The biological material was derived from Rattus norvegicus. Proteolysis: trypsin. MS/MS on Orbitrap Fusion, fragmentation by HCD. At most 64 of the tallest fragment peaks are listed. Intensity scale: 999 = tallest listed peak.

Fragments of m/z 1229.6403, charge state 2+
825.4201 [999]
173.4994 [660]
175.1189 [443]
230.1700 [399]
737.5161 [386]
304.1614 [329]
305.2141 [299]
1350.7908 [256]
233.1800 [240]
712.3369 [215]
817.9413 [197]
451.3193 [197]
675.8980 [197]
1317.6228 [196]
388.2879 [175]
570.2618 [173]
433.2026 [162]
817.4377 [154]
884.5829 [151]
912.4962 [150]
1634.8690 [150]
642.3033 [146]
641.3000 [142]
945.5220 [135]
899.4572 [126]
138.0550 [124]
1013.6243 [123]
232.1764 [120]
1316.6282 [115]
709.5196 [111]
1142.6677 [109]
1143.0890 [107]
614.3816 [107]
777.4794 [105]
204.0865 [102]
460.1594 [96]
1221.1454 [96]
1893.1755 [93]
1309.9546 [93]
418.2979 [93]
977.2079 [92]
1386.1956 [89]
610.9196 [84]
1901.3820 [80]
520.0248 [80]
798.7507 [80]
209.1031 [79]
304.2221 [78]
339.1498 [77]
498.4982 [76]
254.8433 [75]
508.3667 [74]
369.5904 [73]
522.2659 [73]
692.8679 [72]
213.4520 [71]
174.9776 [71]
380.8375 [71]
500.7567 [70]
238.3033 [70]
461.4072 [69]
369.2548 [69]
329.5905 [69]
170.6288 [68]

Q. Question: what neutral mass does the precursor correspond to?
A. 2457.266 Da = 2 × (m/z − 1.00728).

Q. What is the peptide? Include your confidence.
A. (tmtpro)-K(tmtpro)FEEFQTDLAAHEER - 99%

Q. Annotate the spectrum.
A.
175.1189 → y1 +R
304.1614 → y2 +E
433.2026 → y3 +E
570.2618 → y4 +H
641.3000 → y5 +A
712.3369 → y6 +A
825.4201 → y7 +L
1316.6282 → y11
737.5161 → b1 +(tmtpro)-K(tmtpro)
884.5829 → b2 +F
1013.6243 → b3 +E
1142.6677 → b4 +E
817.4377 → b8(2+)
709.5196 → a1
305.2141 → intact tag
817.9413 → b8(2+)+i

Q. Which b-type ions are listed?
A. b1, b2, b3, b4 and b8.

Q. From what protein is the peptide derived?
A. Spectrin alpha chain, non-erythrocytic 1 (Sptan1, P16086), residues 190 to 204 (not unique: other genes encoding it, 2).